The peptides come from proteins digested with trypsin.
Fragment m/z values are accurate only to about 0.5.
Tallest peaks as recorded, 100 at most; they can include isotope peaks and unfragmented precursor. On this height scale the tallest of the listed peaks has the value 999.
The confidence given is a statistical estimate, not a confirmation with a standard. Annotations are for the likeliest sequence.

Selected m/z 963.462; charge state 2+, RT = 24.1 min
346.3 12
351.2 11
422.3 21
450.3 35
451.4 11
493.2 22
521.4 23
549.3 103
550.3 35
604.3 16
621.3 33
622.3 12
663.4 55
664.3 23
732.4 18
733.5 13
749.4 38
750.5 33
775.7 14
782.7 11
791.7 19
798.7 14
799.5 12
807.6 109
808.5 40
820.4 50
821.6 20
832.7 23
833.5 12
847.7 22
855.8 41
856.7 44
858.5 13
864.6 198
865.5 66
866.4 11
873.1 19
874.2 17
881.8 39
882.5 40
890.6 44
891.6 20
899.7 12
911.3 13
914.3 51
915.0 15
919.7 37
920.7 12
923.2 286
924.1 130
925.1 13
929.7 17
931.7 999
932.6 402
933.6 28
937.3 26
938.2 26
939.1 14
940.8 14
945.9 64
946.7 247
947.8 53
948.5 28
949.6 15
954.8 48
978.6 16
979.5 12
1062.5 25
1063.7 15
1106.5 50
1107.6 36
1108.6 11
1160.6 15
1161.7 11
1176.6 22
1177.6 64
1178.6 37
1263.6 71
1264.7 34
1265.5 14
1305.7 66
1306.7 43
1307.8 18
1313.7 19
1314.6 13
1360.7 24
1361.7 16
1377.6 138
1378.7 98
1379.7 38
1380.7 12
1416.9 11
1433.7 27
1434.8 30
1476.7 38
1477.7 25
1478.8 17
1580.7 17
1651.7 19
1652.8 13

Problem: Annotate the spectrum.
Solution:
a(4)	422.3
b(4)	450.3
b(4) iso1	451.4
y(4)	493.2
a(5)	521.4
b(5)	549.3
b(5) iso1	550.3
y(5)	621.3
y(5) iso1	622.3
b(6)	663.4
b(6) iso1	664.3
y(6)	749.4
y(14)²⁺	807.6
y(7)	820.4
y(7) iso1	821.6
y(15)²⁺	864.6
y(9)	1062.5
b(10)	1106.5
b(10) iso1	1107.6
y(10)	1176.6
b(11)	1177.6
b(11) iso1	1178.6
y(11)	1263.6
y(11) iso1	1264.7
b(12)	1305.7
b(12) iso1	1306.7
y(12)-NH3	1360.7
y(12)-NH3 iso1	1361.7
y(12)	1377.6
y(12) iso1	1378.7
b(13)	1433.7
b(13) iso1	1434.8
y(13)	1476.7
y(13) iso1	1477.7

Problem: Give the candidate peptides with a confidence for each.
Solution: VVNHVNSNNQAQQM[+15.9949]AQK
ID confidence: 0.99

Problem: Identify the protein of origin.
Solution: Protein B (P09879, Streptococcus agalactiae), residues 8 to 24; it is shared, with other genes numbering 4.

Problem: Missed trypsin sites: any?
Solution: There are none.

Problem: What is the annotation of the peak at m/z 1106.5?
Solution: The signal at m/z 1106.5 is annotated b(10): the first 10 residues (VVNHVNSNNQ), charge 1+.

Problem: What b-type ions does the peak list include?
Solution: b4, b5, b6, b10, b11, b12 and b13.